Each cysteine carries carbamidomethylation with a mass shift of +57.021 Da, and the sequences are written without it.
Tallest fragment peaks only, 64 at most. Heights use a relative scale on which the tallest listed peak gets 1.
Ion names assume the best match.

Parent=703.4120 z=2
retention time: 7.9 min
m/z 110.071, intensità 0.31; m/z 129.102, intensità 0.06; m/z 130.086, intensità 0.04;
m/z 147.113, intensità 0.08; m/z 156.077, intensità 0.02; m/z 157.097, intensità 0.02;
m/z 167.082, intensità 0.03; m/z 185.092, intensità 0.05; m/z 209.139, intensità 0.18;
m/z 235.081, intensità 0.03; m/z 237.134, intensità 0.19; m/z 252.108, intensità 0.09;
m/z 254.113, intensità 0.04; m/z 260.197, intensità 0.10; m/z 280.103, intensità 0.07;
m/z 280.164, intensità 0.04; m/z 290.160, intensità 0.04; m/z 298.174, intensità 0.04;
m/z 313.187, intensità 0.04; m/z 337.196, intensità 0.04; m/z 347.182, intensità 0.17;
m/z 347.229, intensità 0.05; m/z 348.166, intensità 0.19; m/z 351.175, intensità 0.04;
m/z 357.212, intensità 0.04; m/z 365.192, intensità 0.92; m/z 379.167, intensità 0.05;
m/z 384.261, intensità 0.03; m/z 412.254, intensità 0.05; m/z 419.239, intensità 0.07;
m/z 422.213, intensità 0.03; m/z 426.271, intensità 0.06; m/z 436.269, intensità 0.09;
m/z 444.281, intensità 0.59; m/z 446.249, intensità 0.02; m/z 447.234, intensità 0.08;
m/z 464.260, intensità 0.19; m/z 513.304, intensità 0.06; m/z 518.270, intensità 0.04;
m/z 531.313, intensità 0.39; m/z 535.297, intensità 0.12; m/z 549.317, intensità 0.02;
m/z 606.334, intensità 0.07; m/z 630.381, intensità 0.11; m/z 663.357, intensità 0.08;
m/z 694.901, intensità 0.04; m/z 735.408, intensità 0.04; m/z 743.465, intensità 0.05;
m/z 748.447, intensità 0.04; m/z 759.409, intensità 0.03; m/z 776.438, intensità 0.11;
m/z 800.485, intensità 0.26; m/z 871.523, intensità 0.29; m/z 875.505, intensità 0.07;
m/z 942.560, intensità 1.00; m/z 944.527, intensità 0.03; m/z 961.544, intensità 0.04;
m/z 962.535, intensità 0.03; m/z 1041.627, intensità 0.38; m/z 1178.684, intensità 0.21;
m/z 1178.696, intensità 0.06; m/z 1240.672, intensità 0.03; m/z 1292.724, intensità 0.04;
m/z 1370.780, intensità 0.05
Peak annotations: {"imm. H": 110.071, "y1-H2O": 129.102, "y1-NH3": 130.086, "y1": 147.113, "int(SP-CO)": 157.097, "int(SP-H2O)": 167.082, "int(SP)": 185.092, "int(HV-CO)": 209.139, "int(HV)": 237.134, "int(NH)": 252.108, "y2": 260.197, "int(PSL-H2O)": 280.164, "int(PSL)": 298.174, "int(AAGL)": 313.187, "a3": 337.196, "b3-H2O": 347.182, "y3": 347.229, "b3-NH3": 348.166, "int(NHV)": 351.175, "int(GLVS)": 357.212, "b3": 365.192, "int(NHVA)": 422.213, "y4-H2O": 426.271, "y9++": 436.269, "y4": 444.281, "b4-H2O": 446.249, "b4-NH3": 447.234, "b4": 464.260, "y5-H2O": 513.304, "b5-NH3": 518.270, "y5": 531.313, "b5": 535.297, "b6": 606.334, "y6": 630.381, "b7": 663.357, "p-NH3++": 694.901, "y7": 743.465, "a8": 748.447, "b8-NH3": 759.409, "b8": 776.438, "y8": 800.485, "y9": 871.523, "b9": 875.505, "y10": 942.560, "b10-H2O": 944.527, "b10": 962.535, "y11": 1041.627, "y12": 1178.684, "y13": 1292.724}
Candidate: LNHVAAGLVSPSLK, 0.99
Modified residues: none | Monoisotopic mass: 1404.8089 Da | Precursor mass error: +0.4 ppm | Intensity explained: 92% | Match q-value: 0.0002

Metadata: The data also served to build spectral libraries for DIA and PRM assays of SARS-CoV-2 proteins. Protease: trypsin. Source instrument: Orbitrap Fusion Lumos.